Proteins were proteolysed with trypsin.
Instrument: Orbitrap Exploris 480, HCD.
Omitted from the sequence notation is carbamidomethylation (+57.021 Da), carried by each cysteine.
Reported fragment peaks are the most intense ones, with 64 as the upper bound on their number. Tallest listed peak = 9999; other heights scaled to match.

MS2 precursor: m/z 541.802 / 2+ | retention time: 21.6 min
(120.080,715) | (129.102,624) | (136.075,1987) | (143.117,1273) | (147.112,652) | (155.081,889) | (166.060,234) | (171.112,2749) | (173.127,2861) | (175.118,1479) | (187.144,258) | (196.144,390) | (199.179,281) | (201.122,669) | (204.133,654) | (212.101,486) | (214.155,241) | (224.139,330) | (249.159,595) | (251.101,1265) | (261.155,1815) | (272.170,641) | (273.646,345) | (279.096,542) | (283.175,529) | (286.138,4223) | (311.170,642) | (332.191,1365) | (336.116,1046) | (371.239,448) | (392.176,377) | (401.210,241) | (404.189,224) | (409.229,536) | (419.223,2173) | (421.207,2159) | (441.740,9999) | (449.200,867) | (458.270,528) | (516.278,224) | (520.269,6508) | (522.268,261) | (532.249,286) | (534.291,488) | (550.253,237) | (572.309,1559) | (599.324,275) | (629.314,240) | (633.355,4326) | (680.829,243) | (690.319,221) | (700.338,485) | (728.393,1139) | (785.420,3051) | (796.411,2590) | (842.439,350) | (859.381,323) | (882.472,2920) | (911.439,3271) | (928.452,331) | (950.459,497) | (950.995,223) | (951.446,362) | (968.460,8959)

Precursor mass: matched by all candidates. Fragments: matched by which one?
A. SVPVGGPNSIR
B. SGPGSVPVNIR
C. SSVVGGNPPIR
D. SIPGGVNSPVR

Candidate D: SIPGGVNSPVR. b and y ions matched to peaks: 1 for A, 1 for B, 1 for C and 9 for D.

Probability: 0.99
Peak labels:
| m/z | ion |
|---|---|
| 175.118 | y1 |
| 371.239 | y3 |
| 458.270 | y4 |
| 572.309 | y5 |
| 728.393 | y7 |
| 785.420 | y8 |
| 882.472 | y9 |
| 441.740 | y9^2 |
| 201.122 | b2 |
| 173.127 | a2 |
| 212.101 | int. PGG |
| 311.170 | int. PGGV |
Probable second peptide in the scan: IGDYITSAGGK, 2+, precursor 541.28. Ions: y1 147.112, b2 171.112, y2 204.133, y3 261.155, b3 286.138, y4 332.191, y5 419.223, b4 449.200, y6 520.269, y7 633.355, y8 796.411, y9 911.439, y10 968.460